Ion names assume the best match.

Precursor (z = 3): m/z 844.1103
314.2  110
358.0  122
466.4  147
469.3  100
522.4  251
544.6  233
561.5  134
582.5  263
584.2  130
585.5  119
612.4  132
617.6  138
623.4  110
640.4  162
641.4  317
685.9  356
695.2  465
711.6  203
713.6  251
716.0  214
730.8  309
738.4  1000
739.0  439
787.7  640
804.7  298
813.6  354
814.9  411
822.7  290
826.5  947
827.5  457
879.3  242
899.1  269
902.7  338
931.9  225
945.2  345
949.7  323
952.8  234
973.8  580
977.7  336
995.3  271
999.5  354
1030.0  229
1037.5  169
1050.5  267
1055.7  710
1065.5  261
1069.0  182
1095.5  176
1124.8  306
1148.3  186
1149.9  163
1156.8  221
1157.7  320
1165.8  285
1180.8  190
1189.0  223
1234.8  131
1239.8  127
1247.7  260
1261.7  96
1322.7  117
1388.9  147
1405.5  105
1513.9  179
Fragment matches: 314.2 (b3) | 695.2 (y12(2+)) | 738.4 (y13(2+)) | 949.7 (y8) | 995.3 (y18(2+)) | 1037.5 (b10-H2O) | 1055.7 (b10) | 1156.8 (y21-H2O(2+)) | 1165.8 (y21(2+)) | 1189.0 (b22(2+)) | 1239.8 (b12) | 1388.9 (y12)
Potential peptides: {"SLLDIEAVTLSPNDLYTWSSGIK[Label:13C(6)15N(2)]": "very low, 35%"}

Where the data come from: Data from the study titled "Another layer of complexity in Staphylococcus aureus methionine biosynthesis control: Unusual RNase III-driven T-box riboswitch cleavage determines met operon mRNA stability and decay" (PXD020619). Sample source (organism): Staphylococcus aureus subsp. aureus str. Newman. The proteins had been digested by trypsin. Fragment m/z values are accurate only to about 0.5.